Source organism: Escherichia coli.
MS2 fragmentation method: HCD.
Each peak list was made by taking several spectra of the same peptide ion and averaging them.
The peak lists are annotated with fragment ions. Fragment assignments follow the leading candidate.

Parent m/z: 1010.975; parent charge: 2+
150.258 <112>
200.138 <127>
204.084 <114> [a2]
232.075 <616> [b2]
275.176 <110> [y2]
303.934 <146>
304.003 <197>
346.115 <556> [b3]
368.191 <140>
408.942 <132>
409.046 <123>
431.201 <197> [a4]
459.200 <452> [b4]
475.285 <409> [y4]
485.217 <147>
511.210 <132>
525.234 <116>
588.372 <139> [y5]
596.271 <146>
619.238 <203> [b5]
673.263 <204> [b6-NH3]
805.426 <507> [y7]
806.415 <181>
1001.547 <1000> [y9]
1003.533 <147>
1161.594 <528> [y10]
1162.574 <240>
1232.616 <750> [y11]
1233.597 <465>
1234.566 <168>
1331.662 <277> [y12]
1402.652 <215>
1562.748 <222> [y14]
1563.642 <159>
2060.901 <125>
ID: AC[+57.0215]NLC[+57.0215]AVAC[+57.0215]PVGC[+57.0215]ISLQK
Confidence: very high, 99%
PTMs: carbamidomethylation on C2, carbamidomethylation on C5, carbamidomethylation on C9 and carbamidomethylation on C13
Elemental formula: C82H141N25O26S4
Monoisotopic mass: 2019.9362 Da
Intensity explained: 66%
Protein's organism: Escherichia coli
Order taken from the database: A1-C2, P10-V11, G12-C13, S15-L16, Q17-K18